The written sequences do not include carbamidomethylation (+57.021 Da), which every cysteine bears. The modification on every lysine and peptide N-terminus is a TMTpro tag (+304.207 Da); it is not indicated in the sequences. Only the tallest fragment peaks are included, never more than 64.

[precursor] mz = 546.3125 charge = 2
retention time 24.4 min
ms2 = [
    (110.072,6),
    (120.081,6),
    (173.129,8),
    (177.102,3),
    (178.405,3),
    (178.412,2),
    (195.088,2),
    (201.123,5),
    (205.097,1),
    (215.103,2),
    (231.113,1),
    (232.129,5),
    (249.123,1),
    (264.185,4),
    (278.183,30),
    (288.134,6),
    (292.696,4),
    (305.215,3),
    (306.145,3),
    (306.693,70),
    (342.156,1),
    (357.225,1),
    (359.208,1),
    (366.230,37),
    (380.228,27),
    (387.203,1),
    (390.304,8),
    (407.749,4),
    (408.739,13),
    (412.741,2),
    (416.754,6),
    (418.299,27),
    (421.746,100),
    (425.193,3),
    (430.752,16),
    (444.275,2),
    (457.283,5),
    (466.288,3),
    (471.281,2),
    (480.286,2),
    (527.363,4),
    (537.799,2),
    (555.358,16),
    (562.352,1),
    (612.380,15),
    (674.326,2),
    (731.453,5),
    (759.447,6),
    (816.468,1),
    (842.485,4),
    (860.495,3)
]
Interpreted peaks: y2 +VN (232.129), y6 (674.326), b1 +I (418.299), b2 +H (555.358), b3 +G (612.380), b4 +F (759.447), b4++ (380.228), b5 +T (860.495), b5++ (430.752), b6++ +V (480.286), y2-NH3 (215.103), b5-H2O (842.485), b5-H2O++ (421.746), b6-H2O++ (471.281), a1 (390.304), a2 (527.363), a4 (731.453), precursor-NH3++ (537.799), int(TV-CO) (173.129), int(GF-CO) (177.102), int(HG) (195.088), int(TV) (201.123), int(GF) (205.097), int(FT-H2O) (231.113), int(FT) (249.123), int(GFT-H2O) (288.134), int(GFT) (306.145), int(HGF) (342.156), immonium H (110.072), immonium F (120.081), whole tag (305.215)
Shortlist:
1. IHGFTVN: 98%
Modifications: only the fixed ones
Chemical formula: C44[13C]7H79N11[15N]2O13
Precursor error: +0.8 ppm
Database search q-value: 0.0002
Precursor neutral mass: 1090.610 Da
Specificity: one end was not made by the enzyme
Order taken from the database: none

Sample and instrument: The sample is from Homo sapiens. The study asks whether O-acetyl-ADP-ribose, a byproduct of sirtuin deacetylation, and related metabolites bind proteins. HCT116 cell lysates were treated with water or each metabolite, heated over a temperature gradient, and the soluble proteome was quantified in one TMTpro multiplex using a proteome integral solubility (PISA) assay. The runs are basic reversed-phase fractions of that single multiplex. The sample: strain: HCT116; material: cell lysate; extract: soluble fraction after 48-58 °C heat gradient; multiplexed treatments: water control, O-acetyl-ADP-ribose, ADP-ribose, nicotinamide, NAD, AMP (1 mM each). The proteins underwent trypsin digestion. The instrument in this experiment was Orbitrap Fusion Lumos; ions were fragmented by HCD.